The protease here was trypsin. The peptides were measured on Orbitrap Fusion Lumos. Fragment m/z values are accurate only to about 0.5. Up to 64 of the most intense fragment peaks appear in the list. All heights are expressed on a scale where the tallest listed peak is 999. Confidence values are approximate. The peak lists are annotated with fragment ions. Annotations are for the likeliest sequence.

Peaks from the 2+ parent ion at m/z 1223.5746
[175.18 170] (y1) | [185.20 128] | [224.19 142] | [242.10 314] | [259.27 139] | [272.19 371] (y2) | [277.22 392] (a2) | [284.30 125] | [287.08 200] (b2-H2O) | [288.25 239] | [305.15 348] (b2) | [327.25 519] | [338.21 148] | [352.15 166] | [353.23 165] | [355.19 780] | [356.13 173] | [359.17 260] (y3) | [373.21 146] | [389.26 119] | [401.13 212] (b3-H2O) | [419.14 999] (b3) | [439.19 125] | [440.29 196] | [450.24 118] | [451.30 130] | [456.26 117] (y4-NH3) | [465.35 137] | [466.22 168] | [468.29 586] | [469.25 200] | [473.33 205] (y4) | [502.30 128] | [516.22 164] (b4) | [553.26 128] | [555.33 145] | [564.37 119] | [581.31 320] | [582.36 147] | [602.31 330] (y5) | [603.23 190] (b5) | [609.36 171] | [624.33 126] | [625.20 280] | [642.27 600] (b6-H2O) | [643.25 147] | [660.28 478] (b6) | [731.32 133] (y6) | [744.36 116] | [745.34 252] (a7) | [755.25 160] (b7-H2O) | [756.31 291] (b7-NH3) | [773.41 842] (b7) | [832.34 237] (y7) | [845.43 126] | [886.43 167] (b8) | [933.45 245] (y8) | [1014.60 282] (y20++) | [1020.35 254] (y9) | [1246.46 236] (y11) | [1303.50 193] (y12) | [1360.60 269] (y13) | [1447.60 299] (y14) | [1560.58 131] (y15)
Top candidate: [+27.9949]-EFNPSGIILSGGPESTTEENSPR (very likely, 90%)
PTMs: formylation on the N-terminus
Formula: C103H160N28O41
Bonds covered: 20 of 22
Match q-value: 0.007
Order not shown by the fragments: E1-F2, P13-E14